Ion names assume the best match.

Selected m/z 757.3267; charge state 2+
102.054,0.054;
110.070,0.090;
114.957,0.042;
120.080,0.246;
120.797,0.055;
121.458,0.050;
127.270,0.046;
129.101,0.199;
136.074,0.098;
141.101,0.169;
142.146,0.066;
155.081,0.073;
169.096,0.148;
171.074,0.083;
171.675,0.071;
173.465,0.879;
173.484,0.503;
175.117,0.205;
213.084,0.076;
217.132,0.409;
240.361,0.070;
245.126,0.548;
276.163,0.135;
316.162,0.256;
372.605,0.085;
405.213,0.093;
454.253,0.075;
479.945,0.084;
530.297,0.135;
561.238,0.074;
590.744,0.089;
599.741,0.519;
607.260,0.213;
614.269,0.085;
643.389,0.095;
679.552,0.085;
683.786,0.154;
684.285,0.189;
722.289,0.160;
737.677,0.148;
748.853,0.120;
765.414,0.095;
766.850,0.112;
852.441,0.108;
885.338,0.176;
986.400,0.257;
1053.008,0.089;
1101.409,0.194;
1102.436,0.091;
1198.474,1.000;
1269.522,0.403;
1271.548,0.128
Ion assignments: 175.117 -> y1 +R | 276.163 -> y2 +T | 405.213 -> y3 +E | 607.260 -> y5 +SD | 722.289 -> y6 +D | 885.338 -> y7 +Y | 986.400 -> y8 +T | 1101.409 -> y9 +D | 1198.474 -> y10 +P | 599.741 -> y10++ | 1269.522 -> y11 +A | 683.786 -> y12++ +P | 245.126 -> b2 +FP | 316.162 -> b3 +A | 590.744 -> y10-H2O++ | 217.132 -> a2 | 141.101 -> internal PA-CO | 169.096 -> internal PA | 213.084 -> internal PD | 102.054 -> immonium E | 120.080 -> immonium F | 136.074 -> immonium Y | 684.285 -> y12++ 13C
Proposed peptides:
  FPAPDTYDSDETR, high, 99%
Precursor mass error: +1.3 ppm; Share of listed intensity explained: 60%; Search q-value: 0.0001; Order not shown by the fragments: S9-D10

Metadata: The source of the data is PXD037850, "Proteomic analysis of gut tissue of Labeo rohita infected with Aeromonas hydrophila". Sample species: Labeo rohita. Recorded for this sample: material: intestine tissue; treatment: vehicle (PBS injection); time: 48 hours post infection. The proteins were cleaved with trypsin. MS2 spectra: HCD, acquired on Orbitrap Fusion.